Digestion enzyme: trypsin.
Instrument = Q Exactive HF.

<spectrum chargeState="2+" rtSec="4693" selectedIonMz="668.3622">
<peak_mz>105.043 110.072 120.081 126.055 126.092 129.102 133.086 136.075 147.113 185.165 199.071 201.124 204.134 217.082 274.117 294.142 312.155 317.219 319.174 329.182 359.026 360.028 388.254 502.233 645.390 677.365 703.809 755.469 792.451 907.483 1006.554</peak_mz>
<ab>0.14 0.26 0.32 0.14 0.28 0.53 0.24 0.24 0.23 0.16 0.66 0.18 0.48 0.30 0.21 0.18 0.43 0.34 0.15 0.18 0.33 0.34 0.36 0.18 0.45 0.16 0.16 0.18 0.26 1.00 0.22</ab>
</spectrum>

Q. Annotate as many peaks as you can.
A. {"y1": 147.113, "y2": 204.134, "y3": 317.219, "y4": 388.254, "y6": 645.390, "y7": 792.451, "y8": 907.483, "y9": 1006.554, "b2": 217.082, "y1-H2O": 129.102, "b2-H2O": 199.071, "b3-H2O": 312.155, "internal SL": 201.124, "internal SK(ac)A": 329.182, "immonium F": 120.081, "immonium K(ac)-NH3": 126.092}

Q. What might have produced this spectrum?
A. {"ESLVDFSK(ac)ALGK": "firm, 99%"}

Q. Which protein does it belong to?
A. Hydroxyacyl-coenzyme A dehydrogenase, mitochondrial (HADH, Q16836), residues 195 to 206.

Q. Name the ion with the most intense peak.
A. For m/z 907.483, the assignment is y8: the last 8 residues (DFSKALGK), charge 1+.

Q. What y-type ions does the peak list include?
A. y1, y2, y3, y4, y6, y7, y8 and y9.